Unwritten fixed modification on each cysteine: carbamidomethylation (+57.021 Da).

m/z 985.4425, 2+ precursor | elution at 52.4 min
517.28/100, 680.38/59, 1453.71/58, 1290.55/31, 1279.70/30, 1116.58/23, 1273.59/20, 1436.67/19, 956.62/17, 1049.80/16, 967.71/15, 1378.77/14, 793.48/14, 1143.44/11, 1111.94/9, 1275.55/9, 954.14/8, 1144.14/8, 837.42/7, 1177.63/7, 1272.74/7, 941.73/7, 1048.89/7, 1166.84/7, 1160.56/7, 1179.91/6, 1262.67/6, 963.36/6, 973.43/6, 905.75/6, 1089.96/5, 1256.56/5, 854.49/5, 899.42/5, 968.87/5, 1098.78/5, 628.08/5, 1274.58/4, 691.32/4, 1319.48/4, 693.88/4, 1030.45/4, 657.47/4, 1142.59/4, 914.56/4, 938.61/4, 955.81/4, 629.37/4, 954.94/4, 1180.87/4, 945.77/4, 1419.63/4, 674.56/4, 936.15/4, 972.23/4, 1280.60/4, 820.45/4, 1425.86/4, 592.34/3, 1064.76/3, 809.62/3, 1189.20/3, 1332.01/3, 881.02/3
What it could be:
* ANYNEVYCYLYPSTGR (90%)
Modifications: only the fixed ones
Mass error: +1.4 ppm
Matched intensity: 65%
Bonds covered: 7 of 15
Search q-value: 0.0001
Protein: Uncharacterized protein (Tb10.61.0190, Q387Q6)
Position in protein: 582-597
Species: Trypanosoma brucei
Observed mass: 1968.870 Da
Residues the ladder does not order: A1-E5, P12-R16
Fragment ions: 517.28 y5, 680.38 y6, 793.48 y7, 956.62 y8, 1116.58 y9, 1279.70 y10, 1378.77 y11, 592.34 b5, 691.32 b6, 854.49 b7, 1177.63 b9, 1290.55 b10, 1453.71 b11, 938.61 y8-H2O, 837.42 b7-NH3, 1160.56 b9-NH3, 1272.74 b10-H2O, 1273.59 b10-NH3, 1436.67 b11-NH3, 1274.58 b10-NH3 13C, 1280.60 y10 13C

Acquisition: Source species: Trypanosoma brucei brucei TREU927. Sample details: strain: TREU927; material: affinity-purified mitoribosomal small subunit assembly intermediate. Digested with trypsin. The instrument was LTQ Orbitrap Elite. Fragment m/z values are accurate only to about 0.5.